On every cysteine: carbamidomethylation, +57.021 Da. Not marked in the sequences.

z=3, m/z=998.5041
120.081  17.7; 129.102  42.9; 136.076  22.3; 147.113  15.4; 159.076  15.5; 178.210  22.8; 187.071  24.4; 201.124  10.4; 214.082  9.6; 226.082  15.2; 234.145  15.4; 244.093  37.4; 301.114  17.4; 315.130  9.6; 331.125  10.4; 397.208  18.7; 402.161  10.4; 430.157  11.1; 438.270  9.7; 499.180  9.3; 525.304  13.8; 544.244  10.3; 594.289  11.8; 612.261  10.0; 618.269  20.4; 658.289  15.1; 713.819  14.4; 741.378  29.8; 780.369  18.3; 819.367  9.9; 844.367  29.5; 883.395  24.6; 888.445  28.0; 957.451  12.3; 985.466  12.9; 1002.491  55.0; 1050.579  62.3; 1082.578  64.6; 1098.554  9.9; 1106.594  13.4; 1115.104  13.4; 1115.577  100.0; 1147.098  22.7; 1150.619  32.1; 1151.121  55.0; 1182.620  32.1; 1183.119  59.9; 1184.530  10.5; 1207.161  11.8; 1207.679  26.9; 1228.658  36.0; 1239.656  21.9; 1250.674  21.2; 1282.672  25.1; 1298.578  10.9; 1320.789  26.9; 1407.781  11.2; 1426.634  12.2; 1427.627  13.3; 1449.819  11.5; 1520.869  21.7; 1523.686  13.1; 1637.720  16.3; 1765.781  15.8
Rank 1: DAGGESLAEPLVLRPTSETIIWNM[Oxidation]YSK
ID confidence: very strong
Modifications: oxidation on M24
Theoretical neutral mass: 2992.4852 Da
Precursor mass error: +1.8 ppm
Fragment matches: 129.102 (y1-H2O), 136.076 (Y immonium), 147.113 (y1), 159.076 (a2), 187.071 (b2), 226.082 (b3-H2O), 234.145 (y2), 244.093 (b3), 301.114 (b4), 315.130 (internal AGGE), 331.125 (internal GGES), 397.208 (y3), 402.161 (a5), 430.157 (b5), 499.180 (b6-H2O), 544.244 (y4), 594.289 (y5-CH4SO), 612.261 (b7-H2O), 658.289 (y5), 780.369 (y6-CH4SO), 844.367 (y6), 957.451 (y7), 1050.579 (y18-CH4SO++), 1082.578 (y18++), 1115.104 (y19-CH4SO++), 1147.098 (y19++), 1150.619 (y20-CH4SO++), 1151.121 (y20-CH4SO++ 13C), 1182.620 (y20++), 1183.119 (y20++ 13C), 1250.674 (y22-CH4SO++), 1282.672 (y22++)

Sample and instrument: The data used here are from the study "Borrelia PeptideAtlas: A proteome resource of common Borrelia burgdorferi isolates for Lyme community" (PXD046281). Sample from Borreliella burgdorferi. The sample: run type: fraction series; strain: B31-5A4; extract: total proteome, high pH reversed-phase fractionation; fraction: fraction 6.